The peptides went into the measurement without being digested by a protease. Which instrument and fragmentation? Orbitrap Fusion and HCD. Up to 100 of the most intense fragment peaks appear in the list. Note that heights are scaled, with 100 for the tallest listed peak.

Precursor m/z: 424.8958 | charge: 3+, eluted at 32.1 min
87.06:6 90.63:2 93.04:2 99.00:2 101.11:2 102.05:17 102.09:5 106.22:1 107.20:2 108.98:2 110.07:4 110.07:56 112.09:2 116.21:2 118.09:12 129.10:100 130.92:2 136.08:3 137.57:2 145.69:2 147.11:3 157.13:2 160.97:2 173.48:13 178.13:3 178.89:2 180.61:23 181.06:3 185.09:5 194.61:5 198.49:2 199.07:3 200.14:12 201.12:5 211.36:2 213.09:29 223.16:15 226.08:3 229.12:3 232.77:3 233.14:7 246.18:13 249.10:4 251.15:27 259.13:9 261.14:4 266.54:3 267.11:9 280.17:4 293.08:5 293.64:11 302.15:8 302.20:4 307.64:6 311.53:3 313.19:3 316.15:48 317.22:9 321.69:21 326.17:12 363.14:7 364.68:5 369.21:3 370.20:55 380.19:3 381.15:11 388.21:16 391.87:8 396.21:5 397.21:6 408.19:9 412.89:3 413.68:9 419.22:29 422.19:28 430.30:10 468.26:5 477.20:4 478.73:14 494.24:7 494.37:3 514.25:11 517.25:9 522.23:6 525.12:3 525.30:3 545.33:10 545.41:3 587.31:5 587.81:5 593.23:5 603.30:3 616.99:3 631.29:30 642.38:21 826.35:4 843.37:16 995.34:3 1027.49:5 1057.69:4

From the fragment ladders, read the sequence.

The precursor at m/z 424.8958 with charge 3+ has a neutral mass of 1271.666 Da.

In the y series, reading runs from the C-terminus and begins at water plus a proton (19.018):
y1 118.09: +99.07 = V
y2 246.18: +128.09 = K
y3 317.22: +71.04 = A
y4 430.30: +113.08 = L/I
y5 545.33: +115.03 = D
y6 642.38: +97.05 = P
MH+ minus the last y ion: 630.29 = a stretch of undetermined residues

b ladder (N-terminus first), start = proton (1.007):
b2 251.15: +250.14 = perhaps H + L/I (order unknown)
b3 388.21: +137.06 = H
b4 517.25: +129.04 = E
b5 631.29: +114.04 = N
b7 843.37: +212.08 = perhaps D + P (order unknown)
b9 1027.49: +184.12 = perhaps A + L/I (order unknown)
From: last b ion; to: whole peptide (MH+ - H2O); difference: 227.17 = perhaps K + V (order unknown)

Result: (250.14 Da)HENPDLAKV, incomplete where a mass is shown. Read L as L or I.

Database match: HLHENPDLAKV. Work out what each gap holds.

250.14: HL, 250.143 by calculation
The peptide's calculated mass is 1271.662 Da.

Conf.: 99%
Identified fragments:
87.06  imm(N)
101.11  imm(K)
102.05  imm(E)
110.07  imm(H)
118.09  y_1
185.09  int(PD-CO)
194.61  b_3++
200.14  int(AK)
201.12  int(DL-CO)
213.09  int(PD)
223.16  a_2
229.12  int(DL)
233.14  b_2-H2O
246.18  y_2
249.10  int(HE-H2O)
251.15  b_2
259.13  b_4++
267.11  int(HE)
307.64  b_5-NH3++
316.15  b_5++
317.22  y_3
321.69  y_6++
326.17  int(PDL)
363.14  int(HEN-H2O)
364.68  b_6++
370.20  b_3-H2O
380.19  int(LHE)
381.15  int(HEN)
388.21  b_3
397.21  int(PDLA)
413.68  b_7-NH3++
419.22  precursor-NH3+++
422.19  b_7++
430.30  y_4
478.73  b_8++
494.24  int(LHEN)
514.25  b_9++
517.25  b_4
525.30  int(PDLAK)
545.33  y_5
603.30  a_5
631.29  b_5
642.38  y_6
826.35  b_7-NH3
843.37  b_7
1027.49  b_9